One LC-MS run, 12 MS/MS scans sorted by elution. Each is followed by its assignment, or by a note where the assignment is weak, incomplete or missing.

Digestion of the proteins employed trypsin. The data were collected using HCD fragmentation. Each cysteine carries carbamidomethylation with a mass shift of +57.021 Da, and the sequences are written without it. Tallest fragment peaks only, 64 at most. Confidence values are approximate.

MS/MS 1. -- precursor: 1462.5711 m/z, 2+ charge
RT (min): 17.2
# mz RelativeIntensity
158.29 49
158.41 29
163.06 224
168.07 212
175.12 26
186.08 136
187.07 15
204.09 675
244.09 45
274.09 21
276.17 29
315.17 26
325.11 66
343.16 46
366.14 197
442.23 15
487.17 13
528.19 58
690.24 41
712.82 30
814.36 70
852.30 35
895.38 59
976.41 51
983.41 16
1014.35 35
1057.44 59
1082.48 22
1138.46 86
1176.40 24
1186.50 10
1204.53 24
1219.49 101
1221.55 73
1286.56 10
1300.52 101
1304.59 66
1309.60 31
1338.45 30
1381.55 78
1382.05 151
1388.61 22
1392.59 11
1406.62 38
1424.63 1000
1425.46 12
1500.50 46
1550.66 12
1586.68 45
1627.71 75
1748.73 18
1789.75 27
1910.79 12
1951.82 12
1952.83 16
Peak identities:
mz,ion
175.12,y1
276.17,y2
187.07,b2
244.09,b3
343.16,b4
442.23,b5
315.17,a4
168.07,oxonium HexNAc-2H2O
186.08,oxonium HexNAc-H2O
204.09,oxonium HexNAc
366.14,oxonium HexHexNAc
528.19,oxonium Hex2HexNAc
712.82,Y1^2
814.36,Y2^2
895.38,Y3^2
976.41,Y4^2
1057.44,Y5^2
1221.55,Y0
1424.63,Y1
1627.71,Y2
1789.75,Y3
1951.82,Y4
1952.83,Y4+i
Putative peptide: DAGVVCTN(+1702.58)ETR - probable, 90%

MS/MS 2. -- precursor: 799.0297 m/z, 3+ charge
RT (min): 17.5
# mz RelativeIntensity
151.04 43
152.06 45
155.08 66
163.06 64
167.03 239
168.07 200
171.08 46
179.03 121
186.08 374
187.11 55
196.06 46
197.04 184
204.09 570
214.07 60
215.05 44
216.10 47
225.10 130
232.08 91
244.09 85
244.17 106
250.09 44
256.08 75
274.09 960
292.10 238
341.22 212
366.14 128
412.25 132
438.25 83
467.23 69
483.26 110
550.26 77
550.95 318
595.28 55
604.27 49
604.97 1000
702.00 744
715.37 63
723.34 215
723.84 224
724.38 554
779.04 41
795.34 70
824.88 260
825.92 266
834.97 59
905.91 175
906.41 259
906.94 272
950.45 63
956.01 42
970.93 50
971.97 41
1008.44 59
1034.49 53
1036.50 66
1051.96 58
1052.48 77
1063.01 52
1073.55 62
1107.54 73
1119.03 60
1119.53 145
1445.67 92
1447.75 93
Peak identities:
mz,ion
244.17,y2
341.22,y3
412.25,y4
225.10,b2
467.23,b4
595.28,b5
1036.50,b9
1107.54,b10
168.07,oxonium HexNAc-2H2O
186.08,oxonium HexNAc-H2O
204.09,oxonium HexNAc
274.09,oxonium NeuAc-H2O
292.10,oxonium NeuAc
366.14,oxonium HexHexNAc
483.26,Y0^3
550.95,Y1^3
724.38,Y0^2
825.92,Y1^2
1447.75,Y0
Putative peptide: HSLEQKPTDAPPK plus O-linked sugar of composition HexNAc1Hex1NeuAc2 (+947.323 Da), site not determined - probable, 90%

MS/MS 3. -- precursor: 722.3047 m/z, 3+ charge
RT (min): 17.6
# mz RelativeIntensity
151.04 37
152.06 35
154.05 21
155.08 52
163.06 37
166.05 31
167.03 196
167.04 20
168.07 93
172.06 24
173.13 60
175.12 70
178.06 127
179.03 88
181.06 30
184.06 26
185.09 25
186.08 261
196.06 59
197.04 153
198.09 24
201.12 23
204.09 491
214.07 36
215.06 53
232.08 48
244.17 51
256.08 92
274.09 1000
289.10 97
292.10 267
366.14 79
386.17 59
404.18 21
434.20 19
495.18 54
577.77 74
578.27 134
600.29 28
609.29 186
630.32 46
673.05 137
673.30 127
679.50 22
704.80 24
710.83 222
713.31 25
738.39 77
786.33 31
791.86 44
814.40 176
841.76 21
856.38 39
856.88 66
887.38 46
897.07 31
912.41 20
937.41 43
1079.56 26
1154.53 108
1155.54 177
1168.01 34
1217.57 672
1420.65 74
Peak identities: none made
Putative peptide: no confident match

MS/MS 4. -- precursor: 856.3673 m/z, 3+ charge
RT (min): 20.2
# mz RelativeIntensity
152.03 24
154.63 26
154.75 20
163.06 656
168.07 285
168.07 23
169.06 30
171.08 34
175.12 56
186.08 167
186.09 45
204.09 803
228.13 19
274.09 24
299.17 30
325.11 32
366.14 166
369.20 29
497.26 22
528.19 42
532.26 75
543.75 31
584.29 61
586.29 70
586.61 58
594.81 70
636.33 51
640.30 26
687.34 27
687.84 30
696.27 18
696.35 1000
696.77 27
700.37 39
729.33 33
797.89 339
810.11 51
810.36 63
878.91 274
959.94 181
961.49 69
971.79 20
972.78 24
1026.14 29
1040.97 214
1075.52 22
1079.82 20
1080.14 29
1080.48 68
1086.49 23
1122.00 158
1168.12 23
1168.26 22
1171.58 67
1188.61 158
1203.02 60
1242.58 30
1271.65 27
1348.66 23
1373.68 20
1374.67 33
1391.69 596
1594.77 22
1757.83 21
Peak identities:
mz,ion
175.12,y1
369.20,y3
497.26,y4
584.29,y5
961.49,y8
1075.52,y9
228.13,b2
168.07,oxonium HexNAc-2H2O
186.08,oxonium HexNAc-H2O
204.09,oxonium HexNAc
366.14,oxonium HexHexNAc
528.19,oxonium Hex2HexNAc
532.26,Y2^3
594.81,Y0^2
640.30,Y4^3
696.35,Y1^2
797.89,Y2^2
878.91,Y3^2
959.94,Y4^2
1040.97,Y5^2
1188.61,Y0
1391.69,Y1
1594.77,Y2
186.09,QG internal
Putative peptide: LN(+1378.48)YTLSQGHR - probable, 90%

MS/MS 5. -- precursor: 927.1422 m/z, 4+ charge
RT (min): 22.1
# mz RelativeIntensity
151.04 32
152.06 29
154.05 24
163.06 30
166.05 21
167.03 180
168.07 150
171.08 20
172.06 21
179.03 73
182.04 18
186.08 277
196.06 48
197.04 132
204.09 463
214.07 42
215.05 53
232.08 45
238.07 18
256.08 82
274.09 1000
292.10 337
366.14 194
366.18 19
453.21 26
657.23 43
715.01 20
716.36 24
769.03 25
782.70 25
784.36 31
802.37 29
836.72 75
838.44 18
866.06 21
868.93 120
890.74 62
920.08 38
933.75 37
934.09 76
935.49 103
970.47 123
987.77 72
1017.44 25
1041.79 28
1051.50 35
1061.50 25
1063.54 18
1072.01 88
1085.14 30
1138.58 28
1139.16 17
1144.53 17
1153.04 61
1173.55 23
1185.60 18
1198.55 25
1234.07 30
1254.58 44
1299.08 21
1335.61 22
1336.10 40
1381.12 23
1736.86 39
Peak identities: none made
Putative peptide: none found

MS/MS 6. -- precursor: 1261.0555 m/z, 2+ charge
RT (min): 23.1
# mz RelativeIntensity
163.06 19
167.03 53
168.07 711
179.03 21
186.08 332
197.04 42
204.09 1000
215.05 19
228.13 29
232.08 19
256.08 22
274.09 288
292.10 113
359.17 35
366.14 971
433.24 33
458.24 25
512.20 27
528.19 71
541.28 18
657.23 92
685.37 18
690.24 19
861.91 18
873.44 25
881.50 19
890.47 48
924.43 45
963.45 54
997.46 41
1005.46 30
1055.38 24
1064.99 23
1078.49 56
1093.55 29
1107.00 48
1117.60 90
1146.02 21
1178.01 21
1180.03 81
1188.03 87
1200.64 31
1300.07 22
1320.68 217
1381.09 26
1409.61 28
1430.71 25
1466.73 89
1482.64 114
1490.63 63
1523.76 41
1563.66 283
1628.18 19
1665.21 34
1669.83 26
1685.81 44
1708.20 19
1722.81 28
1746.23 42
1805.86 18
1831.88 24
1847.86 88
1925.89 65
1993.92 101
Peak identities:
mz,ion
433.24,y4
890.47,y8
228.13,b2
685.37,b6
873.44,y8-17
168.07,oxonium HexNAc-2H2O
186.08,oxonium HexNAc-H2O
204.09,oxonium HexNAc
366.14,oxonium HexHexNAc
512.20,oxonium HexHexNAcFuc
528.19,oxonium Hex2HexNAc
924.43,Y4^2
1005.46,Y5^2
1117.60,Y0
1320.68,Y1
1466.73,Y1+Fuc
1523.76,Y2
1669.83,Y2+Fuc
1685.81,Y3
1847.86,Y4
359.17,PFN internal
458.24,PFNV internal
Putative peptide: VQPFNVTQGK, glycosylated (about 1404 Da of glycan, composition uncertain) - probable, 90%

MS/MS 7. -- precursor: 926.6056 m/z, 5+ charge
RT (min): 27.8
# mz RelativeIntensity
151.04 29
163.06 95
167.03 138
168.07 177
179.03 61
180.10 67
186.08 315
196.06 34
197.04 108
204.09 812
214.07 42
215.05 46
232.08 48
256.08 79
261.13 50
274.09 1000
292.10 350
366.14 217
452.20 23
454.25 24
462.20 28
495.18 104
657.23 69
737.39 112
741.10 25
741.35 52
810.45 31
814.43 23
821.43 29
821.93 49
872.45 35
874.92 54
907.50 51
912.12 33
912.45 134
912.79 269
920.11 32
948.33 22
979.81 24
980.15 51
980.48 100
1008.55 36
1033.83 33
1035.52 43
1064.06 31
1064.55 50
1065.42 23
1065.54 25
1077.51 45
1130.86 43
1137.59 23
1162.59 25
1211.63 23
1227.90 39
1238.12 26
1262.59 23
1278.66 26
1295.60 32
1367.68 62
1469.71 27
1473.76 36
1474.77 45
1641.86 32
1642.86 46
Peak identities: none made
Putative peptide: no confident match

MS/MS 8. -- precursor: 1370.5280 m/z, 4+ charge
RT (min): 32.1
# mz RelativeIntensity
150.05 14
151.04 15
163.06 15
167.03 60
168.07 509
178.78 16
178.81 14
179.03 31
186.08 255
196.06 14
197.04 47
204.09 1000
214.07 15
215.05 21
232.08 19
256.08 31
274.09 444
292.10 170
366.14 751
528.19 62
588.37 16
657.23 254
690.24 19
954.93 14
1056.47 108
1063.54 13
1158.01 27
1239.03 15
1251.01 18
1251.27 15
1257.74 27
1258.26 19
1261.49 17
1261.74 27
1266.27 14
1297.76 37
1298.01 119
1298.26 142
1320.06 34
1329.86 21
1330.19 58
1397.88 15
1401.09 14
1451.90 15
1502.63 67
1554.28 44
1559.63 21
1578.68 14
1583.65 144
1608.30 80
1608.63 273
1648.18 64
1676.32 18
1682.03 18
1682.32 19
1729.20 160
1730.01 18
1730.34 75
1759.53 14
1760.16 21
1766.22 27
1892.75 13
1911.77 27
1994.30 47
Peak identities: none made
Putative peptide: none found

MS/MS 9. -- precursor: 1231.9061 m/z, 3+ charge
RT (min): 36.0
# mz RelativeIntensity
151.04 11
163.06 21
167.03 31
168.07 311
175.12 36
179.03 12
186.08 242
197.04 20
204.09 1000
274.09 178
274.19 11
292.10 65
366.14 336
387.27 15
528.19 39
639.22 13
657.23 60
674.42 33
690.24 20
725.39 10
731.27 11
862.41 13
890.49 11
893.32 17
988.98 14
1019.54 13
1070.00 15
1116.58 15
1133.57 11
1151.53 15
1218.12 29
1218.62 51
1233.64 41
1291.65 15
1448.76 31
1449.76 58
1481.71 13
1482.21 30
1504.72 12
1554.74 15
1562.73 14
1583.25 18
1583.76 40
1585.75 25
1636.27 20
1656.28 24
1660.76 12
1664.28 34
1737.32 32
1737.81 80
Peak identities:
mz,ion
175.12,y1
274.19,y2
387.27,y3
674.42,y6
890.49,y8
1019.54,y9
1133.57,y10
725.39,b7
168.07,oxonium HexNAc-2H2O
186.08,oxonium HexNAc-H2O
204.09,oxonium HexNAc
366.14,oxonium HexHexNAc
528.19,oxonium Hex2HexNAc
1116.58,Y0^2
1218.12,Y1^2
1481.71,Y4^2
1562.73,Y5^2
1218.62,Y1^2+i
1482.21,Y4^2+i
Putative peptide: LDAPTNLQFVNETDSTVLVR carrying about 1461 Da of N-glycan of unsettled composition, taking the precursor as the M+1 isotope peak - probable, 90%

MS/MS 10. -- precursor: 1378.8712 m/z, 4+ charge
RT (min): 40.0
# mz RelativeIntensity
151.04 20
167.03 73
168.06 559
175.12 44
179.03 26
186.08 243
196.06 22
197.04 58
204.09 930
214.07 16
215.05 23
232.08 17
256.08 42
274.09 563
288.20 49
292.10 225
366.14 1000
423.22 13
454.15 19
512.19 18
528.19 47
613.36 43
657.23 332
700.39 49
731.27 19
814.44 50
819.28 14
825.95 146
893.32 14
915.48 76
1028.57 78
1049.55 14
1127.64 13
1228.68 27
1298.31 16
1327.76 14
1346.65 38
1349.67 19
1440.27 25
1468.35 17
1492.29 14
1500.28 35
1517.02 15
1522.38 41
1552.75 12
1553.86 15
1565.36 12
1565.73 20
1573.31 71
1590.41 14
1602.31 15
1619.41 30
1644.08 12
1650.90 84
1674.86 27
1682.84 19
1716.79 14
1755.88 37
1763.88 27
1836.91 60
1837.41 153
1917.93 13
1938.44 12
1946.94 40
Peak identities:
mz,ion
175.12,y1
288.20,y2
613.36,y5
700.39,y6
814.44,y7
915.48,y8
1028.57,y9
1127.64,y10
1228.68,y11
1327.76,y12
1650.90,y15
825.95,y15^2
168.06,oxonium HexNAc-2H2O
186.08,oxonium HexNAc-H2O
204.09,oxonium HexNAc
274.09,oxonium NeuAc-H2O
292.10,oxonium NeuAc
366.14,oxonium HexHexNAc
512.19,oxonium HexHexNAcFuc
528.19,oxonium Hex2HexNAc
657.23,oxonium HexHexNAcNeuAc
1500.28,Y1^2
1573.31,Y1+Fuc^2
1682.84,Y3^2
1763.88,Y4^2
423.22,VPPE internal
Putative peptide: RSN(+2715.96)YTPITNVPPEVTVLTNSPVELR - probable, 90%

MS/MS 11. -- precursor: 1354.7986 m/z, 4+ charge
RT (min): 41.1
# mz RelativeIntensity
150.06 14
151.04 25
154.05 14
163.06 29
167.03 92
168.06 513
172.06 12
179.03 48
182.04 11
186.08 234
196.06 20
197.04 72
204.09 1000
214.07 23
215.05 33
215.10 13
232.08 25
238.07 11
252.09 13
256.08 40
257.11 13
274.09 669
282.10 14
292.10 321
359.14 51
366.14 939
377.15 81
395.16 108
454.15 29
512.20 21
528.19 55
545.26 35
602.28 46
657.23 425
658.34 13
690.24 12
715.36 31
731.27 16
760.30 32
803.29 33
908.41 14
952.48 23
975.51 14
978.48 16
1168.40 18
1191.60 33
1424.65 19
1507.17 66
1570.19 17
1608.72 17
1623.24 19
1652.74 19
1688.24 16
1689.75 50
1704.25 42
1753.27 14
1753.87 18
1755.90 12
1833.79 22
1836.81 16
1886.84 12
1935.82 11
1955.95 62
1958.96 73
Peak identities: none made
Putative peptide: not identified

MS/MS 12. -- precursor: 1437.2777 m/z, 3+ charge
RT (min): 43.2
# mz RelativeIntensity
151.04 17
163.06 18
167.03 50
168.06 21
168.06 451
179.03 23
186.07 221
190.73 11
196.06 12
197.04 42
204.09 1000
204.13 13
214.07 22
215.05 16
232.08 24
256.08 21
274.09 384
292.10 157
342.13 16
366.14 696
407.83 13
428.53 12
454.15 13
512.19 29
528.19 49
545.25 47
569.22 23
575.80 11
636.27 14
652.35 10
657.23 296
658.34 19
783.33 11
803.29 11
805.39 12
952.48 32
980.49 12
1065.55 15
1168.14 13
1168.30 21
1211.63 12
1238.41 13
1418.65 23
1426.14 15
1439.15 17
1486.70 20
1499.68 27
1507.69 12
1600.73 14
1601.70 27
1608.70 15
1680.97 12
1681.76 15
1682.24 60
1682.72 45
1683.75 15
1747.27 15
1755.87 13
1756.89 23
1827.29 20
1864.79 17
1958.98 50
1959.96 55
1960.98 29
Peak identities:
mz,ion
204.13,y2
545.25,y5
658.34,y6
952.48,y8
1065.55,y9
1211.63,b11
168.06,oxonium HexNAc-2H2O
186.07,oxonium HexNAc-H2O
204.09,oxonium HexNAc
274.09,oxonium NeuAc-H2O
292.10,oxonium NeuAc
366.14,oxonium HexHexNAc
512.19,oxonium HexHexNAcFuc
528.19,oxonium Hex2HexNAc
657.23,oxonium HexHexNAcNeuAc
1755.87,Y0
1958.98,Y1
342.13,PDE internal
1756.89,Y0+i
Putative peptide: YLGN(+2553.91)ATAIFFLPDEGK - probable, 90%